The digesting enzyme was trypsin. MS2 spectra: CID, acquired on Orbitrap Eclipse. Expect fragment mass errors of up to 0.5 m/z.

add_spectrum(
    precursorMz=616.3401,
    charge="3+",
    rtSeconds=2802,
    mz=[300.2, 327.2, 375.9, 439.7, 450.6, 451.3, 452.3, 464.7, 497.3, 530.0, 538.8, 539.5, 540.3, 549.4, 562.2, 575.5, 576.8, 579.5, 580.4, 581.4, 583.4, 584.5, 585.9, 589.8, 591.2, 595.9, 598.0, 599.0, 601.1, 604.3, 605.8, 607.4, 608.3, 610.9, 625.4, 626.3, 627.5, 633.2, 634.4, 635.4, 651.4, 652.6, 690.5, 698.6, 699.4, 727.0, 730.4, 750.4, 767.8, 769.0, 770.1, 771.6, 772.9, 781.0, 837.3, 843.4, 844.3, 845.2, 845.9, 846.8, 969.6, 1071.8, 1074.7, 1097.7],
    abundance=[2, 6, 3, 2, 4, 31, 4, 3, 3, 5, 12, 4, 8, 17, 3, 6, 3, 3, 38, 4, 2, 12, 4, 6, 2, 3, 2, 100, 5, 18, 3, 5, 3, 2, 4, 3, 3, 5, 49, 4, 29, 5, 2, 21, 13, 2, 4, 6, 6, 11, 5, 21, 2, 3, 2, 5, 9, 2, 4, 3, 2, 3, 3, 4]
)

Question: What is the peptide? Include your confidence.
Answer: (tmtpro)-DSYTPTQVAEK(tmtpro) [very high, 99%]

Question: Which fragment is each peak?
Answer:
- 451.3: y1
- 452.3: y1 isotope
- 538.8: y7++
- 549.4: b7++
- 580.4: y2
- 581.4: y2 isotope
- 599.0: b8++
- 634.4: b9++
- 651.4: y3
- 652.6: y3 isotope
- 698.6: b10++
- 771.6: b4
- 969.6: b6
- 1097.7: b7

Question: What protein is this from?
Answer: Glutamine-dependent NAD(+) synthetase (Nadsyn1, Q711T7), residues 625 to 635.